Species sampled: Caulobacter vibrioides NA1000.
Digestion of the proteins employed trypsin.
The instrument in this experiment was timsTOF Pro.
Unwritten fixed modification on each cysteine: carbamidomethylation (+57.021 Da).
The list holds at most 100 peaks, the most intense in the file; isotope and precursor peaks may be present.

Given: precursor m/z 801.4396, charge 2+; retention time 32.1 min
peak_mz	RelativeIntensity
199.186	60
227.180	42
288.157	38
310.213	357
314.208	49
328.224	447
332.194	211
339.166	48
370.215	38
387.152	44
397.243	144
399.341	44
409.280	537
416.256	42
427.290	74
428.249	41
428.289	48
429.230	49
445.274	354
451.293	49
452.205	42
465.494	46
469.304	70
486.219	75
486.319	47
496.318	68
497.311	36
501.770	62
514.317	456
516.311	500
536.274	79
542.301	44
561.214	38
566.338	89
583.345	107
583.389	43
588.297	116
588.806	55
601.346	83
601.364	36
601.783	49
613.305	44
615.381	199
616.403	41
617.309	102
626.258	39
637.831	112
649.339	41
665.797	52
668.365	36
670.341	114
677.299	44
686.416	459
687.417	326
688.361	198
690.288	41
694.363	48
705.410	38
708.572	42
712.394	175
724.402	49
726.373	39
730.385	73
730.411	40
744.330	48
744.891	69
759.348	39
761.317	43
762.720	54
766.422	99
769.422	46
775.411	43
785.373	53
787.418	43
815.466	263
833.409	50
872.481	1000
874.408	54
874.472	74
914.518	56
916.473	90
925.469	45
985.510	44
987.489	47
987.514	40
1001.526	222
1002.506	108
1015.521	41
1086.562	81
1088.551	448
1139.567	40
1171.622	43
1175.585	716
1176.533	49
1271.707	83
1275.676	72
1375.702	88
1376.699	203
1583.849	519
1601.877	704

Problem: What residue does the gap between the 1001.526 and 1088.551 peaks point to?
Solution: Spacing 87.025 -> serine (S), residue mass 87.032.

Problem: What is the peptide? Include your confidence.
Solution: LITVSSEGEAVALNAK - near certain

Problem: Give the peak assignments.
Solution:
* 288.157 = int TVS
* 310.213 = b3-H2O
* 314.208 = int ITV
* 328.224 = b3
* 332.194 = y3
* 387.152 = int EGEA
* 409.280 = b4-H2O
* 427.290 = b4
* 428.249 = y4-NH3
* 445.274 = y4
* 496.318 = b5-H2O
* 514.317 = b5
* 516.311 = y5
* 536.274 = y11-NH3++
* 583.345 = b6-H2O
* 588.297 = y12++
* 601.364 = b6
* 615.381 = y6
* 637.831 = y13++
* 686.416 = y7
* 687.417 = y7 isotope
* 688.361 = y14++
* 712.394 = b7-H2O
* 730.385 = b7
* 744.891 = y15++
* 769.422 = b8-H2O
* 787.418 = b8
* 815.466 = y8
* 872.481 = y9
* 916.473 = b9
* 987.489 = b10
* 1001.526 = y10
* 1086.562 = b11
* 1088.551 = y11
* 1175.585 = y12
* 1375.702 = y14
* 1601.877 = parent

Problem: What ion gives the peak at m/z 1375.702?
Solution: m/z 1375.702 is y14: the last 14 residues (TVSSEGEAVALNAK), charge 1+.

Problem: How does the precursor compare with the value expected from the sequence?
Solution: The error is -1.6 ppm relative to the theoretical m/z of 801.4409.

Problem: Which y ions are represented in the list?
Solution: y3, y4, y5, y6, y7, y8, y9, y10, y11, y12, y13, y14 and y15.

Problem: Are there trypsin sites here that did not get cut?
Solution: None present.